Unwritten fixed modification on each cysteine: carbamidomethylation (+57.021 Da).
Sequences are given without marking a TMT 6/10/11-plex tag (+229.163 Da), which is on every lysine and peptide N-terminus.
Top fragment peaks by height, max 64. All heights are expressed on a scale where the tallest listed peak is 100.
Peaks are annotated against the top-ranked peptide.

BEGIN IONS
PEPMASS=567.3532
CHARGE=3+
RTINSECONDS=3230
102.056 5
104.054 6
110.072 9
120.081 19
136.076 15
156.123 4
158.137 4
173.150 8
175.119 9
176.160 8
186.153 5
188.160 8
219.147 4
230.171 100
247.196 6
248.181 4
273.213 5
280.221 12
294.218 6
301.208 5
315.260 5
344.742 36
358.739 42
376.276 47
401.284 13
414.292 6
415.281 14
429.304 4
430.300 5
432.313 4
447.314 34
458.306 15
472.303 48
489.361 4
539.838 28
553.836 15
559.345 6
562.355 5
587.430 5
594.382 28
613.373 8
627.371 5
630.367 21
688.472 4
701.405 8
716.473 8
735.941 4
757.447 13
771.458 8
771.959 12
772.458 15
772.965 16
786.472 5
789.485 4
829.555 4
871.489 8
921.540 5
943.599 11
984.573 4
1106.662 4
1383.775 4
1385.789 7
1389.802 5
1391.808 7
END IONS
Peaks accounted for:
m/z 376.276: y1
m/z 447.314: y2
m/z 594.382: y3
m/z 757.447: y4
m/z 871.489: y5
m/z 984.573: y6
m/z 587.430: b1
m/z 294.218: b1(2+)
m/z 716.473: b2
m/z 358.739: b2(2+)
m/z 829.555: b3
m/z 415.281: b3(2+)
m/z 943.599: b4
m/z 472.303: b4(2+)
m/z 1106.662: b5
m/z 553.836: b5(2+)
m/z 627.371: b6(2+)
m/z 429.304: y2-18
m/z 688.472: a2
m/z 102.056: imm(E)
m/z 120.081: imm(F)
m/z 136.076: imm(Y)
m/z 230.171: whole tag
Hits: {"KELNYFAK": "secure"}
Modifications: only the fixed ones
Chemical formula: C72[13C]12H133N14[15N]3O19
Monoisotopic mass: 1699.0277 Da
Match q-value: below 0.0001
Protein's organism: Mus musculus
Order not fixed by the main ion series: none

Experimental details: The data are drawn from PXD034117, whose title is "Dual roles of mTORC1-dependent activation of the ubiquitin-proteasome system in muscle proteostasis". Species sampled: Mus musculus. Sample conditions: material: skeletal muscle. Proteins were cut into peptides with trypsin. What were the spectra measured on? Q Exactive HF.